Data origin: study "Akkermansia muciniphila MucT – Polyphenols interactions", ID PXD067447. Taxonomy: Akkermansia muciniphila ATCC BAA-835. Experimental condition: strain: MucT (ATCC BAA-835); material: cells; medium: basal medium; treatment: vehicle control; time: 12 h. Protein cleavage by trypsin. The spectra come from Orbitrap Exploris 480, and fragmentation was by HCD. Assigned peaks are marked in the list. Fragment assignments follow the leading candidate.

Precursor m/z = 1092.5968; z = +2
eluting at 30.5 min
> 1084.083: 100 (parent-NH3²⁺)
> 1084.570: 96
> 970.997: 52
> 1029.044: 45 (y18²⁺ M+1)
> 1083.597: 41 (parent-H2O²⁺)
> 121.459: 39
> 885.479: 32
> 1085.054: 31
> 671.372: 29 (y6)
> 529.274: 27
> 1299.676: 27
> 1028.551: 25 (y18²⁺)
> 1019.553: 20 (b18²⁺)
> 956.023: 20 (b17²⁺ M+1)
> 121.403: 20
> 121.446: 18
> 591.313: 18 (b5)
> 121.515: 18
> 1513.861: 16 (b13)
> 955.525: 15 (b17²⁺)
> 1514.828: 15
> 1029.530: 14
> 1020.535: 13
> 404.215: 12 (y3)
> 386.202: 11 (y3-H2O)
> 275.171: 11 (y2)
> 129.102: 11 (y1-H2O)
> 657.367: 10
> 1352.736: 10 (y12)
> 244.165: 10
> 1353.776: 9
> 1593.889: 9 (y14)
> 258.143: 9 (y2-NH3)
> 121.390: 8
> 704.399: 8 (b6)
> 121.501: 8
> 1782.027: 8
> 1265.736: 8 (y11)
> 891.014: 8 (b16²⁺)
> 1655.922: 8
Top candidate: KSLFDIQSPVRIEPAVEQK - 90%
Molecular formula: C98H162N26O30; Bonds covered: 9 of 18; Neutral mass: 2183.179 Da
Looks chimeric with: MGEQVLKRLEDEVKGGGNPK (2+), giving y2 244.165, y6 529.274, y7 657.367, y9 885.479, b11 1299.676